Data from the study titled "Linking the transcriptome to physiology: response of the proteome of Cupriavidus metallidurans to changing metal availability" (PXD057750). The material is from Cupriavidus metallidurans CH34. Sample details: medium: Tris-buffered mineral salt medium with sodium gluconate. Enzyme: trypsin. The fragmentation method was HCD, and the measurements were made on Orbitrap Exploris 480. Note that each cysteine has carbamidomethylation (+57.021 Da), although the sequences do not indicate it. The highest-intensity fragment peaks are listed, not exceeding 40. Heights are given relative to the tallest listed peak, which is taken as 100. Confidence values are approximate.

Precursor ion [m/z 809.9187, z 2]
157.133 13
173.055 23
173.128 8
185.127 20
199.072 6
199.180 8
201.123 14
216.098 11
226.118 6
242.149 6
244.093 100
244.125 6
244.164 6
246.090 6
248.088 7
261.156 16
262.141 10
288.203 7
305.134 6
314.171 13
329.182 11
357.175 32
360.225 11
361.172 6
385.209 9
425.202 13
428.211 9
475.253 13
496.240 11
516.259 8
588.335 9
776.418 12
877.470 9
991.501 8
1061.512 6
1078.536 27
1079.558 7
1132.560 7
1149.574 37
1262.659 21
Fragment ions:
b3: 244.093
y11: 1149.574
b4: 357.175
y10: 1078.536
b2: 173.055
y12: 1262.659
int(AI): 185.127
y2: 261.156
y4: 475.253
int(AI-CO): 157.133
y7: 776.418
a4: 329.182
y3: 360.225
a3: 216.098
y5: 588.335
y8: 877.470
y9: 991.501
y11-NH3: 1132.560
int(GAI): 242.149
y10-NH3: 1061.512
y2-NH3: 244.125
Leading candidate: DGAILASNTSTLDVNK
Confidence: 99%
Competing matches: none found
Molecular formula: C67H115N19O27 | Matched intensity: 71% | Backbone bonds with an ion: 12 of 15 | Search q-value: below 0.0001 | Source protein: Fused 3-hydroxybutyryl-CoA epimerase and delta(3)-cis-delta(2)-trans-enoyl-CoA isomerase and enoyl-CoA hydratase 3-hydroxyacyl-CoA dehydrogenase (fadB, Q1LM92) | Location: 399-414 | Taxon: Cupriavidus metallidurans | Neutral mass: 1617.823 Da